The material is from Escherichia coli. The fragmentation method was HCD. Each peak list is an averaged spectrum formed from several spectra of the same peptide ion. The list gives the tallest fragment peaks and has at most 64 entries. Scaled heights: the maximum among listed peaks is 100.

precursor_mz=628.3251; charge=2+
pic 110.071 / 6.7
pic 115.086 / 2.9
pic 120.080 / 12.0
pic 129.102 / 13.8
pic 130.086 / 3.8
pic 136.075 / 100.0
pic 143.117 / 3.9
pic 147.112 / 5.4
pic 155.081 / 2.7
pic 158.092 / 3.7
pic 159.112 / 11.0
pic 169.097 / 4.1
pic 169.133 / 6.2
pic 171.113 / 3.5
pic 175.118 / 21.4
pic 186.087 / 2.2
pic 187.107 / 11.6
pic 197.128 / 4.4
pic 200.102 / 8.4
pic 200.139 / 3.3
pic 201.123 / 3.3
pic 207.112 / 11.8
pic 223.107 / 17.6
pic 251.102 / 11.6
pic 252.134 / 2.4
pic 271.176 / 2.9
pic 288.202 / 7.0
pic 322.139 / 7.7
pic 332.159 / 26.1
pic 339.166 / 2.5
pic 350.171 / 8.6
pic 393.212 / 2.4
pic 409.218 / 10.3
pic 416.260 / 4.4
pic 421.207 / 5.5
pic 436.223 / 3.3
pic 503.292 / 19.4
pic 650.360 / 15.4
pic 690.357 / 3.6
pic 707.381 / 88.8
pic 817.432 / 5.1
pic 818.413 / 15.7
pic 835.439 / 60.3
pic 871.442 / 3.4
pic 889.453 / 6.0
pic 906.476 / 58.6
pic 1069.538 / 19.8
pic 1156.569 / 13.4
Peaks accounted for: 175.118 (y1) | 288.202 (y2) | 416.260 (y3) | 503.292 (y4) | 650.360 (y5) | 707.381 (y6) | 835.439 (y7) | 906.476 (y8) | 1069.538 (y9) | 1156.569 (y10) | 187.107 (b2) | 350.171 (b3) | 421.207 (b4) | 158.092 (y1-17) | 271.176 (y2-17) | 690.357 (y6-17) | 817.432 (y7-18) | 818.413 (y7-17) | 409.218 (y7-18(2+)) | 889.453 (y8-17) | 169.097 (b2-18) | 332.159 (b3-18) | 159.112 (a2) | 393.212 (a4) | 186.087 (internal QG) | 200.102 (internal AQ) | 223.107 (internal SY-28) | 251.102 (internal SY) | 322.139 (internal SYA) | 120.080 (imm F) | 136.075 (imm Y)
Peptide: VSYAQGFSQLR
ID confidence: 99%
PTMs: none | Theoretical neutral mass: 1254.6357 Da | Matched intensity: 88% | From protein: 6-phosphogluconate dehydrogenase, decarboxylating (gnd, P00350) | Protein positions: 331-341 | Taxon: Escherichia coli | Order not fixed by the main ion series: none